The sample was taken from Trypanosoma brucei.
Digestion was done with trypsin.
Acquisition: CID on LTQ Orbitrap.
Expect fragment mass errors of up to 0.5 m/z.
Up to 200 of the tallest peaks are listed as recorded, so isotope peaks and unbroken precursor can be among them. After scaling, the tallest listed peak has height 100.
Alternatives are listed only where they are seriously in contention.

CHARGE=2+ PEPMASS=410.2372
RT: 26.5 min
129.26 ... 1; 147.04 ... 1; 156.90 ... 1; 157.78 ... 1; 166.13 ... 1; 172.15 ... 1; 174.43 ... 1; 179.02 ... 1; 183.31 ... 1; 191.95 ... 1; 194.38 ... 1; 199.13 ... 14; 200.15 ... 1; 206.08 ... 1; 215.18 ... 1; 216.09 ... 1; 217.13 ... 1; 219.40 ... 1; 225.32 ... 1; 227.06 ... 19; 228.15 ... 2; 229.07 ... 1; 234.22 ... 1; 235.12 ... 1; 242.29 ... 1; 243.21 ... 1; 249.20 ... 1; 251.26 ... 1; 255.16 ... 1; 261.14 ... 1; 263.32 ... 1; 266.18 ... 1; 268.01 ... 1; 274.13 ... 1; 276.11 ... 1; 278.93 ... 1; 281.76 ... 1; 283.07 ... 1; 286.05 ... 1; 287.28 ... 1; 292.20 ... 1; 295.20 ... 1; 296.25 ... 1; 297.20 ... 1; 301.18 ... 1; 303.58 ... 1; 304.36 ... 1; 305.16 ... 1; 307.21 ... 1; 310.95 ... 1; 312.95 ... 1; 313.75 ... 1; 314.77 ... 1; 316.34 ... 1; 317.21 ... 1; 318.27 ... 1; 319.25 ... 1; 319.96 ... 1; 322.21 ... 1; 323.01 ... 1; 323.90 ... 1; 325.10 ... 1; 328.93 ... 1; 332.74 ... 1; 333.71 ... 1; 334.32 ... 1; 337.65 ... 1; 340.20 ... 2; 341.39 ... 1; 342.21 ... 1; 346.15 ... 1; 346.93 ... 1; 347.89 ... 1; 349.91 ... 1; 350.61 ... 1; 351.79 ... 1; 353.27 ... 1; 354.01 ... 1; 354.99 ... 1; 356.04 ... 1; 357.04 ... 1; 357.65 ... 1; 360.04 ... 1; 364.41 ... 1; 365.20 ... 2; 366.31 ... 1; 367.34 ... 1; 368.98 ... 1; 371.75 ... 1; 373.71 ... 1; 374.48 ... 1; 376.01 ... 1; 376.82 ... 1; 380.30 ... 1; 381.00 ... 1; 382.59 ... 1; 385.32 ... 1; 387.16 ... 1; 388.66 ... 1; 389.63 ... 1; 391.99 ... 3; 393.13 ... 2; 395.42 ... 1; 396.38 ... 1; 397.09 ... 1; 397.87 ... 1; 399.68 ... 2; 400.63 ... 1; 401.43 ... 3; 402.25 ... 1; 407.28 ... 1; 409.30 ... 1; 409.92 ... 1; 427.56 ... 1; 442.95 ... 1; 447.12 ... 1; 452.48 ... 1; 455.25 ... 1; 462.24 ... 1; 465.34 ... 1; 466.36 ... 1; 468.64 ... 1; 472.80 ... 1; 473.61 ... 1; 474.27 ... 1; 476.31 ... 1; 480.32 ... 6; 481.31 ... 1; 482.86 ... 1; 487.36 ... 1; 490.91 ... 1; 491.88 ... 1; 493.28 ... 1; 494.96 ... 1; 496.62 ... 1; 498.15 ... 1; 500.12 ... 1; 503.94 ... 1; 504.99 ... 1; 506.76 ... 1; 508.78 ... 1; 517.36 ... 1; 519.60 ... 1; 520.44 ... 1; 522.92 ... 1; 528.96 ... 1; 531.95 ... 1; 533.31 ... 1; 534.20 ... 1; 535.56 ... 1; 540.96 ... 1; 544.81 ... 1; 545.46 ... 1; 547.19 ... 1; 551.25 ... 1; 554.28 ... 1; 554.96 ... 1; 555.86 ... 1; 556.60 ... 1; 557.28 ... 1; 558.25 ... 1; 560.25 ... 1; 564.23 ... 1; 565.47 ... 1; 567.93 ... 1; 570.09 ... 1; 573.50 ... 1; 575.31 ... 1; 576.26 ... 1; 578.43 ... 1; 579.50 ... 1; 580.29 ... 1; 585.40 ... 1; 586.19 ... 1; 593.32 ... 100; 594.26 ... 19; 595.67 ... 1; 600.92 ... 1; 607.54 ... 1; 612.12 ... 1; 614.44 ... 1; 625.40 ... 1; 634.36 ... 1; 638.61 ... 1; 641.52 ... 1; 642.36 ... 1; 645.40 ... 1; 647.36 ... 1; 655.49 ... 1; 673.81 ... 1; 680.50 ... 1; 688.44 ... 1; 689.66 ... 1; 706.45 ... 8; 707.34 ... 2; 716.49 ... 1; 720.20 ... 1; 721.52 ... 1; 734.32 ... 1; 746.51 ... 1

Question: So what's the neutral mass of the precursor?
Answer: 818.460 Da, where the mass equals 2 times (m/z − 1.00728).

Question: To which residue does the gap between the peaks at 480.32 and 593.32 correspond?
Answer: They sit 113.00 apart, and that matches leucine or isoleucine (L/I) (residue mass 113.08).

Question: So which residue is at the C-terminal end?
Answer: Lysine, K.

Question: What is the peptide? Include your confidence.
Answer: ILIDMSK (0.99)

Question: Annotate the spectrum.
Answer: {"593.32": "y5", "594.26": "y5 13C", "227.06": "b2", "199.13": "a2", "706.45": "y6", "480.32": "y4", "401.43": "p-H2O++", "707.34": "y6 13C", "481.31": "y4 13C"}

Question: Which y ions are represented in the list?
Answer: y4, y5 and y6.

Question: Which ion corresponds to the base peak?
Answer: The peak at m/z 593.32 comes from y5, that is, the last 5 residues (IDMSK), charge 1+.